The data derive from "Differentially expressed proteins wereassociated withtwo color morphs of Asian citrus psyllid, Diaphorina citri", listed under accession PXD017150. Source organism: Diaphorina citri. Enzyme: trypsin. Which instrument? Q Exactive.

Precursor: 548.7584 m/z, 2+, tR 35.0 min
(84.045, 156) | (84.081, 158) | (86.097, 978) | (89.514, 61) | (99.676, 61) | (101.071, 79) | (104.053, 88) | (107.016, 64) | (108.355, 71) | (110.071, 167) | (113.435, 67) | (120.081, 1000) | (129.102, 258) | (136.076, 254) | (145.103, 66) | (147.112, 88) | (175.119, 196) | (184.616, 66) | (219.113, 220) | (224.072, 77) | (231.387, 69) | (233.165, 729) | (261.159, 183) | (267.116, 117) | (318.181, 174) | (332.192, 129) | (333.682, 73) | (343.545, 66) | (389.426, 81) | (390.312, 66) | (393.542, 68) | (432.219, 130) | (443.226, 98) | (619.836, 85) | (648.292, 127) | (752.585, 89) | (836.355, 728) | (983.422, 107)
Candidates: {"LFGMTDQER": 0.99}
Formula: C46H73N13O16S
Cleavages seen: 6 of 8
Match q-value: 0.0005
Protein: Uncharacterized protein LOC103515307 (LOC103515307, A0A1S3DCY9)
Position in protein: 32-40
Organism: Diaphorina citri
Peak annotations:
y1	175.119
y3	432.219
y5	648.292
y7	836.355
y8	983.422
b2	261.159
b3	318.181
a2	233.165
E-H2O immonium	84.045
L/I immonium	86.097
Q immonium	101.071
M immonium	104.053
F immonium	120.081